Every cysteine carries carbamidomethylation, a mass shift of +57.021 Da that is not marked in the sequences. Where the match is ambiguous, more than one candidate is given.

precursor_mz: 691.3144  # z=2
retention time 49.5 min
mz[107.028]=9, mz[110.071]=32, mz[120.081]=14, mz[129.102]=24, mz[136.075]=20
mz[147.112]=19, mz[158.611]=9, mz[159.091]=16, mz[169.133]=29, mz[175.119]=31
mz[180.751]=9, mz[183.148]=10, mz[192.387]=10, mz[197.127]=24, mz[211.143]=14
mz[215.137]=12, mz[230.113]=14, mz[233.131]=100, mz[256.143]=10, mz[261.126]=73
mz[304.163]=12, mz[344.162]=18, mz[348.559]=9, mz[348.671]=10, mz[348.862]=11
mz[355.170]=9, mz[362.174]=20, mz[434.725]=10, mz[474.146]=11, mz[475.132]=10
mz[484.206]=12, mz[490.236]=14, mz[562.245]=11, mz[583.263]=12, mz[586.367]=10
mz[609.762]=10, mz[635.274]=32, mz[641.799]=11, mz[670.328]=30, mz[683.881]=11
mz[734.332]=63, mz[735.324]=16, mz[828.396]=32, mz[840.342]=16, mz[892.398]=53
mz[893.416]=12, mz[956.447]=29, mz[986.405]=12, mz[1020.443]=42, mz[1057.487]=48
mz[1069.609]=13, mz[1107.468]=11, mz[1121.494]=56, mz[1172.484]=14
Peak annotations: [(175.119, "y1 +R"), (304.163, "y2 +E"), (734.332, "y5 +PM(ox)W"), (1020.443, "y8 +QGT"), (1121.494, "y9 +T"), (261.126, "b2 +M(ox)L"), (362.174, "b3 +T"), (490.236, "b4 +Q"), (892.398, "b8"), (670.328, "y5-CH4SO"), (828.396, "y7-CH4SO"), (197.127, "b2-CH4SO"), (344.162, "b3-H2O"), (233.131, "a2"), (215.137, "int(LT)"), (230.113, "int(TQ)"), (159.091, "immonium W")]
Possible sequences:
#1 M(ox)LTQGTPM(ox)WER, confident, 99%
Modifications: oxidation on M1 and oxidation on M8; Formula: C58H92N16O19S2; Theoretical neutral mass: 1380.6166 Da; Mass error: -1.7 ppm; Backbone bonds with an ion: 7 of 10; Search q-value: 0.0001; Observed mass: 1380.614 Da; Order not fixed by the main ion series: M1-L2, G5-T6, P7-M8

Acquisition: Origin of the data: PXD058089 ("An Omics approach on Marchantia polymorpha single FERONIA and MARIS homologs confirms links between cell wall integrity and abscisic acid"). The sample material stems from Marchantia polymorpha. Sample details: run type: fraction series; material: thallus with rhizoids; pooled conditions: Tak-1, Tak-2, Mpfer-1, Mpmri-1; extract: strong cation exchange fractionation; fraction: SCX fraction 7. The enzyme used for digestion was trypsin. Measured on Q Exactive Plus (HCD).